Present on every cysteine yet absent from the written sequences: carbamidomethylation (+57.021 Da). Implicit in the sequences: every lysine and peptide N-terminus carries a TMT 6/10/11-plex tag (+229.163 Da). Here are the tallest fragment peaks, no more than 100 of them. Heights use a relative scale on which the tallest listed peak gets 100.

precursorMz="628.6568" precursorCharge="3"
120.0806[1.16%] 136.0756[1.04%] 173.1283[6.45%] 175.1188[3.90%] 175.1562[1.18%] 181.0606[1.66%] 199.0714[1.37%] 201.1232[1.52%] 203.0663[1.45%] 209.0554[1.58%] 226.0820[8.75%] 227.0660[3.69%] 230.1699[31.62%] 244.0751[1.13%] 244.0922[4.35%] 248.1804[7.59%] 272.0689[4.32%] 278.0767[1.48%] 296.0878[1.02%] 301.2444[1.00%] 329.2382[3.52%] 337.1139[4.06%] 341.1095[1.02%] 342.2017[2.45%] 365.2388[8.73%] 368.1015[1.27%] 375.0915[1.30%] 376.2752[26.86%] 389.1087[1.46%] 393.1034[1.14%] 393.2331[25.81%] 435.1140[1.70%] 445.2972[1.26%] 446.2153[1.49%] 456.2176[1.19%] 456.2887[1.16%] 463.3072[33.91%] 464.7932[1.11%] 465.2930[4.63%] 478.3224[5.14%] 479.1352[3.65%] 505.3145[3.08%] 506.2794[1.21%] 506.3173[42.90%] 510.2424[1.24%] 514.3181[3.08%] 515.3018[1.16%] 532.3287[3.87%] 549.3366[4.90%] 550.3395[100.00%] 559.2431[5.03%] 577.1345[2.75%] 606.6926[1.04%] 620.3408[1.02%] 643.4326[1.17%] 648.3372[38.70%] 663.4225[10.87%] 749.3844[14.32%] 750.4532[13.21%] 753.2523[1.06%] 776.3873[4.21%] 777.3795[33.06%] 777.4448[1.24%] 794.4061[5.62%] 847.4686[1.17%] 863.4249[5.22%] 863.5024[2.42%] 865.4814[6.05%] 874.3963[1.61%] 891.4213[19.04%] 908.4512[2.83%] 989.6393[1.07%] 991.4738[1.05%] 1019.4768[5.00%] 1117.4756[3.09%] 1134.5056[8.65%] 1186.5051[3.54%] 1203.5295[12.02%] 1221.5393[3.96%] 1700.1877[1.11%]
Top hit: YICE(-h2o)NQDSISSK
Confidence in the match: highly likely
Mods: dehydration on E4; Mass error: -0.8 ppm; Matched intensity: 82%; Bonds covered: 10 of 11; Organism: Homo sapiens; Neutral mass: 1882.949 Da
Fragment matches: 376.2752: y1 +K, 463.3072: y2 +S, 550.3395: y3 +S, 663.4225: y4 +I, 750.4532: y5 +S, 865.4814: y6 +D, 393.2331: b1 +Y, 506.3173: b2 +I, 777.3795: b4 +CE(-h2o), 891.4213: b5 +N, 1019.4768: b6 +Q, 1134.5056: b7 +D, 1221.5393: b8 +S, 445.2972: y2-H2O, 532.3287: y3-H2O, 847.4686: y6-H2O, 648.3372: b3-H2O, 874.3963: b5-NH3, 1117.4756: b7-NH3, 1203.5295: b8-H2O, 365.2388: a1, 478.3224: a2, 749.3844: a4, 863.4249: a5, 173.1283: internal-SI-CO, 201.1232: internal-SI, 203.0663: internal-DS, 226.0820: internal-E(-h2o)N, 244.0751: internal-CE(-h2o)-CO, 244.0922: internal-QD, 272.0689: internal-CE(-h2o), 136.0756: immonium Y, 230.1699: tag ion

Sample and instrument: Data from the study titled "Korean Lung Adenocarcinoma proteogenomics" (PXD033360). Species: Homo sapiens. Recorded for this sample: material: lung tissue; clinical group: never-smoker lung adenocarcinoma without EGFR or ALK alteration; extract: tryptic peptides, high-pH reversed-phase fraction, global proteome; fraction: 16. Digested with trypsin. MS2 spectra: HCD, acquired on Q Exactive.